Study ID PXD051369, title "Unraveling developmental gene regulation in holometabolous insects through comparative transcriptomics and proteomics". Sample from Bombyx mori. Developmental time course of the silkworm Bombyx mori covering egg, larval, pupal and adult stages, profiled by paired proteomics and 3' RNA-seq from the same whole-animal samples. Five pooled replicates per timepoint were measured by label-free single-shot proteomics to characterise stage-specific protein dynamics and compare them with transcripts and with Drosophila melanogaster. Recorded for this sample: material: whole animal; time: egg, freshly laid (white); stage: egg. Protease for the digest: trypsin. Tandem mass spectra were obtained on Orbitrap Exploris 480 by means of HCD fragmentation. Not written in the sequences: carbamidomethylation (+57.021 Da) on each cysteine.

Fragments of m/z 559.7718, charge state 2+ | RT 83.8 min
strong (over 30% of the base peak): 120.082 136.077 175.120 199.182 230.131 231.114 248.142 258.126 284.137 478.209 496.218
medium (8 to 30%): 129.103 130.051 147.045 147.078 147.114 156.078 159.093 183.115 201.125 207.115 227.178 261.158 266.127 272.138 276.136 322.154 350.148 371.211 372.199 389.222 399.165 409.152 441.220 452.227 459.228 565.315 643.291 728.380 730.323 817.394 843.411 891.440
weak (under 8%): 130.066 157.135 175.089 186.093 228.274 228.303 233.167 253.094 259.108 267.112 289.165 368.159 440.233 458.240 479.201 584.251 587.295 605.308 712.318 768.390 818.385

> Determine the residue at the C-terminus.
Q = glutamine.

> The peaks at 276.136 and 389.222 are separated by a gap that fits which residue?
A residue mass of 113.084, that of leucine or isoleucine (L/I), matches the observed gap of 113.086.

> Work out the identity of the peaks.
imm(F) (120.082); y1-NH3 (130.051); y1 (147.078); int(LS-H2O) (183.115); int(LS) (201.125); a2 (248.142); int(DH) (253.094); b2-H2O (258.126); b2-NH3 (259.108); y2-H2O (266.127); y2-NH3 (267.112); b2 (276.136); y2 (284.137); int(PDH) (350.148); b3-H2O (371.211); b3-NH3 (372.199); b3 (389.222); y3 (399.165); b4-H2O (458.240); b4-NH3 (459.228); y4-H2O (478.209); y4 (496.218); b5-H2O (605.308); y5 (643.291); y6-H2O (712.318); y6 (730.323); b7-H2O (817.394); b7-NH3 (818.385); y7 (843.411)

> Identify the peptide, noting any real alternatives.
{"QFLSFPDHQ": "99%"}

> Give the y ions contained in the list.
y1, y2, y3, y4, y5, y6 and y7.

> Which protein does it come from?
Short-chain dehydrogenase/reductase (BmSDR1, D4Q9I1), residues 298 to 306.

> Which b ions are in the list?
b2 and b3.